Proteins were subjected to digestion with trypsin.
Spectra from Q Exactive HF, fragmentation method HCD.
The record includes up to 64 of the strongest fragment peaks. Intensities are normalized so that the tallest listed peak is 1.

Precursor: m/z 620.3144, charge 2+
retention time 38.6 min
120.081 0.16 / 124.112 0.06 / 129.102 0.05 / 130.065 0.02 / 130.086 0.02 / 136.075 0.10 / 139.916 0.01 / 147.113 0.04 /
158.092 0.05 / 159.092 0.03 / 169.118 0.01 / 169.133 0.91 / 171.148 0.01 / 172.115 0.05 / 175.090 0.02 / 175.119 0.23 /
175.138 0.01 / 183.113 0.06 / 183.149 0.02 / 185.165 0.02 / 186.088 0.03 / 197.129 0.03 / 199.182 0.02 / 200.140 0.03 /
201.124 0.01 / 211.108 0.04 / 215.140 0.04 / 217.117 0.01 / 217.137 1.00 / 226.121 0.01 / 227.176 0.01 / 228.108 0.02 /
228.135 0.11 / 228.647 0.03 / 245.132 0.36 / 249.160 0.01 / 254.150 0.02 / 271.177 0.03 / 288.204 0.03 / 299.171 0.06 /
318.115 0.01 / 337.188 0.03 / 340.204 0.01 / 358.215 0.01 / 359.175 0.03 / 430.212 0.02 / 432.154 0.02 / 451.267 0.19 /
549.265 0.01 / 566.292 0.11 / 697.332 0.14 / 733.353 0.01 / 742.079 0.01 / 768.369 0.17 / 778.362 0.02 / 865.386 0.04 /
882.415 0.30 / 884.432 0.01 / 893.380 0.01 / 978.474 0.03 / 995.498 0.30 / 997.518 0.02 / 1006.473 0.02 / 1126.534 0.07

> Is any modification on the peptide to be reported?
No reportable modification.

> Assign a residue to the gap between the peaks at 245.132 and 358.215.
A residue mass of 113.084, that of leucine or isoleucine (L/I), matches the observed gap of 113.083.

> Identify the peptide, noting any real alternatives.
  LMLNAMDYLR (confidence 99%)

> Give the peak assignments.
a2 = 217.137, b2 = 245.132, y8 = 995.498, y7 = 882.415, y1 = 175.119, y3 = 451.267, y6 = 768.369, y5 = 697.332, y4 = 566.292, internal LN = 228.135, immonium Y = 136.075, y9 = 1126.534, internal LNA = 299.171, y1-NH3 = 158.092, y7-NH3 = 865.386, internal LN-CO = 200.140, y8-NH3 = 978.474, y2-NH3 = 271.177, y2 = 288.204, internal NA = 186.088, internal MLN = 359.175, internal NAMD = 432.154, internal MLNA = 430.212, b3 = 358.215, b3-H2O = 340.204, y4-NH3 = 549.265

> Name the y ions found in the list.
y1, y2, y3, y4, y5, y6, y7, y8 and y9.

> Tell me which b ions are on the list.
b2 and b3.